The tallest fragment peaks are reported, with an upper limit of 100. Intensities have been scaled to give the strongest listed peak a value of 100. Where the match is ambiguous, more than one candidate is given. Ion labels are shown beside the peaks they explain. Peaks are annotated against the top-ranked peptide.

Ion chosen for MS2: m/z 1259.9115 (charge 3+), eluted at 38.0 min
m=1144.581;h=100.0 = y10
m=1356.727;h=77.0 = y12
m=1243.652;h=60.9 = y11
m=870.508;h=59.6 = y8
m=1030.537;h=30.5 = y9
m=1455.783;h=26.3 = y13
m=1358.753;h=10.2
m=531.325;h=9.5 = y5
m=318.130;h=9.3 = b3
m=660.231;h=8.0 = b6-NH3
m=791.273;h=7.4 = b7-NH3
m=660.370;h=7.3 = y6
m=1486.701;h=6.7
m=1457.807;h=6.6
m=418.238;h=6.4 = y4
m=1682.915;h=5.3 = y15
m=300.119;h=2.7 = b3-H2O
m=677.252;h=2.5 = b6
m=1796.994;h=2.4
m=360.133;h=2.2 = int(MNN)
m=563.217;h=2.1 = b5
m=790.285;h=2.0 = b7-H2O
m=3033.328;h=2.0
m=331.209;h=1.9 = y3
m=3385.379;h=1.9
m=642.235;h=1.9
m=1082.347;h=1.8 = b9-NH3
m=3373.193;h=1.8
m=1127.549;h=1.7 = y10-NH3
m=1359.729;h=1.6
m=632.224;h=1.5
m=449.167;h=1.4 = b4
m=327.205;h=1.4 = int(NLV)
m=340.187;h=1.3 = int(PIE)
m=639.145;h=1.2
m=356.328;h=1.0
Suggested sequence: TTDMNNMC[+57.0215]MFDGYTHYLNLVLVNC[+57.0215]PIELSGVR [good]
Modified residues: carbamidomethylation on C8 and carbamidomethylation on C24
Elemental formula: C162H253N43O51S5
Theoretical neutral mass: 3776.7129 Da
Intensity explained: 92%
Backbone bonds with an ion: 15 of 31
Precursor neutral mass: 3776.713 Da

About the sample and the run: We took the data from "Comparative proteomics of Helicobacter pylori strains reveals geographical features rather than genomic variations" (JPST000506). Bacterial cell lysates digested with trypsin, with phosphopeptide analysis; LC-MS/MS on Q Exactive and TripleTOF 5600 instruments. Conditions of this sample: organism: Helicobacter pylori. Proteins were subjected to digestion with trypsin.